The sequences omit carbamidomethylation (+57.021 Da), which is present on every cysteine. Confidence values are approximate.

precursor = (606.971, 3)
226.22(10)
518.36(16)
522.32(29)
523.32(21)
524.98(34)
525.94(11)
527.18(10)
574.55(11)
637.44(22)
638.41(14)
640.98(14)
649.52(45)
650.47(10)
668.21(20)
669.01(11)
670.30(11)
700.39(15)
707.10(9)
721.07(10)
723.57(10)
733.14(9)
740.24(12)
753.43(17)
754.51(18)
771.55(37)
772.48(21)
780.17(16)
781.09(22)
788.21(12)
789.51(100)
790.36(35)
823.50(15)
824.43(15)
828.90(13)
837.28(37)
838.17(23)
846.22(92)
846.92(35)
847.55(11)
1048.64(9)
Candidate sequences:
#1 KLNESQAPKADN(+0.98)NFNK, probability 90%
#2 KLNESQAPKADNNFN(+0.98)K, probability 5%
The peaks do not settle the modification site.
Modifications: deamidation on N12
Molecular formula: C77H123N23O28
Explained intensity: 61%
Bond coverage: 10 of 15
Protein: Immunoglobulin G-binding protein A (spa, P38507)
Position in protein: 145-160
Residues the ladder does not order: N3-E4, S5-Q6, P8-K9, A10-D11, N13-F14
Fragment ions (top candidate): y4 522.32 | y5 637.44 | y7 823.50 | y9 1048.64 | y9++ 524.98 | y12++ 668.21 | y14++ 789.51 | y15++ 846.22 | b6 700.39 | b7 771.55 | b12++ 649.52 | b14++ 780.17 | b15++ 837.28 | y13-H2O++ 723.57 | b7-H2O 753.43 | b7-NH3 754.51 | b7 13C 772.48

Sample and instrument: The sample analysed here came from Homo sapiens. The study examines how the RNA polymerase III factor TFIIIC binds Alu elements and shapes long-range chromatin contacts that control cell-cycle gene expression, notably during serum starvation. Chromatin immunoprecipitation of the TFIIIC subunit GTF3C2 (with rabbit IgG as control) from human breast cancer cells was followed by mass spectrometry to identify co-bound proteins. Recorded for this sample: extract: chromatin immunoprecipitation, on-bead tryptic digest. For digestion, trypsin was used. The peptide ions were fragmented by CID; the mass spectrometer was LTQ Orbitrap Velos. Fragments were measured at unit resolution, so match them within 0.5 m/z.